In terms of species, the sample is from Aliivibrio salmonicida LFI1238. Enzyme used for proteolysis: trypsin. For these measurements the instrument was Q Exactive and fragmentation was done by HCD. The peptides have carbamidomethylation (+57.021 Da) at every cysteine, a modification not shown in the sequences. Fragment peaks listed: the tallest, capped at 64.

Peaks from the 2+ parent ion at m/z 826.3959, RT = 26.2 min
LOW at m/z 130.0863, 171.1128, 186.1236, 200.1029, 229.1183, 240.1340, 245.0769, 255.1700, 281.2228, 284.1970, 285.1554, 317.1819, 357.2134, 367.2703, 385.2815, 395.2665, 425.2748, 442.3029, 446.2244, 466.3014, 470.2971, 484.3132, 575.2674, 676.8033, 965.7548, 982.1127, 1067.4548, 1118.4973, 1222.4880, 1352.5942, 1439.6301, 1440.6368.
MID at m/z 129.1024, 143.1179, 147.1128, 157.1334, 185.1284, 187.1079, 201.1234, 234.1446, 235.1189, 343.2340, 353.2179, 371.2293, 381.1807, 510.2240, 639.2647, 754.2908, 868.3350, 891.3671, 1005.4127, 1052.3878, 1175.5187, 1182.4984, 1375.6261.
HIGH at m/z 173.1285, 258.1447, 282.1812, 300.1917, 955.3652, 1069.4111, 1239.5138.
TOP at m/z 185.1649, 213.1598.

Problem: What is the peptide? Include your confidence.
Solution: {"LVSLGLNSNDEEM[Oxidation]SK": 0.99}

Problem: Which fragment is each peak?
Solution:
y1-H2O+: 129.1024
y1-NH3+: 130.0863
internal LG-CO: 143.1179
y1+: 147.1128
internal LG: 171.1128
internal SL-CO: 173.1285
a2+: 185.1649
internal VS: 187.1079
internal SL: 201.1234
b2+: 213.1598
y2+: 234.1446
internal SLG-H2O: 240.1340
internal DE: 245.0769
internal SLG: 258.1447
b3-H2O+: 282.1812
internal LGL: 284.1970
internal GLN: 285.1554
b3+: 300.1917
y3-CH4SO+: 317.1819
internal VSLG: 357.2134
internal SLGL: 371.2293
y3+: 381.1807
b4-H2O+: 395.2665
a5+: 442.3029
y4-CH4SO+: 446.2244
b5+: 470.2971
y4+: 510.2240
y5-CH4SO+: 575.2674
y5+: 639.2647
y12++: 676.8033
y6+: 754.2908
y7+: 868.3350
y8-CH4SO+: 891.3671
y8+: 955.3652
y9-CH4SO+: 1005.4127
y9-NH3+: 1052.3878
y9+: 1069.4111
y10-CH4SO+: 1118.4973
y11-CH4SO+: 1175.5187
y10+: 1182.4984
y11-NH3+: 1222.4880
y11+: 1239.5138
y12+: 1352.5942
y13-CH4SO+: 1375.6261
y13+: 1439.6301
y13+ 13C: 1440.6368

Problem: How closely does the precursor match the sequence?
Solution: The computed m/z is 826.3958; the error is therefore +0.1 ppm.

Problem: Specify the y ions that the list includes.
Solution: y1, y2, y3, y4, y5, y6, y7, y8, y9, y10, y11, y12 and y13.

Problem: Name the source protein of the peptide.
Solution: Chemotaxis protein CheA (cheA, B6EJB7), residues 362 to 376.

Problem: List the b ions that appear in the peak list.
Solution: b2, b3 and b5.